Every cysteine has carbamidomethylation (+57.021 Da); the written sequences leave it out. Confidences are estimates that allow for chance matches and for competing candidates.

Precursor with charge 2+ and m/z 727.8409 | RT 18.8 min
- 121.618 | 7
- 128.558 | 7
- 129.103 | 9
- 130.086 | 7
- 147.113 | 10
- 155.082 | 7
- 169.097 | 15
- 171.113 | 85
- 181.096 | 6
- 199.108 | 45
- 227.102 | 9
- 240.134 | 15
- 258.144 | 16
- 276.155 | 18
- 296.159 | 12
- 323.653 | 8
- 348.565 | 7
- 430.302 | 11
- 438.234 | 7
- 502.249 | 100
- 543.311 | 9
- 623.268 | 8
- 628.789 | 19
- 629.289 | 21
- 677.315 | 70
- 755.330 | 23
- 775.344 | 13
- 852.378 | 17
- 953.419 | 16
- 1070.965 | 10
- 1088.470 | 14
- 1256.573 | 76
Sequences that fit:
* TPPAANQASDPEEK 99%
Mods: none; Calculated monoisotopic mass: 1453.6685 Da; Precursor mass error: -0.9 ppm; Cleavages seen: 8 of 13; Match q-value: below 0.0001; Source protein: Purkinje cell protein 4-like protein 1 (Pcp4l1, Q6W8Q3); Order taken from the database: N6-Q7, A8-D10, P11-E12
What each peak is: 129.103: y1-H2O | 130.086: y1-NH3 | 147.113: y1 | 169.097: internal PA | 171.113: a2 | 181.096: b2-H2O | 199.108: b2 | 227.102: internal PE | 240.134: internal PAA | 258.144: y2-H2O | 276.155: y2 | 296.159: b3 | 438.234: b5 | 502.249: y4 | 628.789: y12^2+ | 629.289: y12^2+ 13C | 677.315: y13^2+ | 775.344: y7 | 1256.573: y12

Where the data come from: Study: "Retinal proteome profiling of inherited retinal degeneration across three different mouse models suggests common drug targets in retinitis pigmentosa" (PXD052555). Sample species: Mus musculus. Experimental condition: material: retina; genotype: wild type; health: healthy; time: postnatal day 38; setting: dark rearing to postnatal day 28, then cyclic light rearing for 9 days; sex: male. Digestion was done with trypsin. Precursors were fragmented using HCD; instrument: Q Exactive.